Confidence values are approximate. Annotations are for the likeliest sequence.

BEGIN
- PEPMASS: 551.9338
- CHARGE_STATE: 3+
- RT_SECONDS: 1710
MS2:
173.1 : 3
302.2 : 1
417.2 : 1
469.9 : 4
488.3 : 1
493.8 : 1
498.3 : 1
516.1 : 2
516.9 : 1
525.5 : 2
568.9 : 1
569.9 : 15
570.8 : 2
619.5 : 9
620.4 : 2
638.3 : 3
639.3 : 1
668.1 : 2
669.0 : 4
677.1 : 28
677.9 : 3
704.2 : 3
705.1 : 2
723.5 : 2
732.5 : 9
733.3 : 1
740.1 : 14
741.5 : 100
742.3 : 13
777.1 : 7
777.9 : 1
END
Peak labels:
741.5,y14++
677.1,y13++
569.9,y11++
740.1,b15++
619.5,y12++
732.5,y14-H2O++
777.1,y15++
469.9,y9++
638.3,y6
173.1,b2
516.1,b5
639.3,y6 13C
Top candidate: TAEDVAETAKSSTTSR - near certain
Molecular formula: C65H112N20O30 | Theoretical neutral mass: 1652.7853 Da | Backbone bonds with an ion: 8 of 15 | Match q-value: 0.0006 | Protein match: Polyhydroxyalkanoate granule-associated protein GA2 (PP_5007, Q88D21) | Position in protein: 61-76 | Precursor neutral mass: 1652.780 Da

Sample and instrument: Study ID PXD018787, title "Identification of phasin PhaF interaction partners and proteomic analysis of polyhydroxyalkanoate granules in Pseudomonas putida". This one is from Pseudomonas putida KT2440. Conditions of this sample: strain: KT2440; material: soluble cell lysate, Ni-Sepharose eluate; treatment: His6-PhaF bait pull-down; medium: M63 nitrogen-limited minimal medium with 15 mM sodium octanoate; time: 24 hours; extract: Ni-Sepharose affinity elution. Proteins were subjected to digestion with trypsin. Instrument used: LTQ Orbitrap Velos. Fragmentation used: CID. The fragment scans are low resolution (about ±0.5 m/z).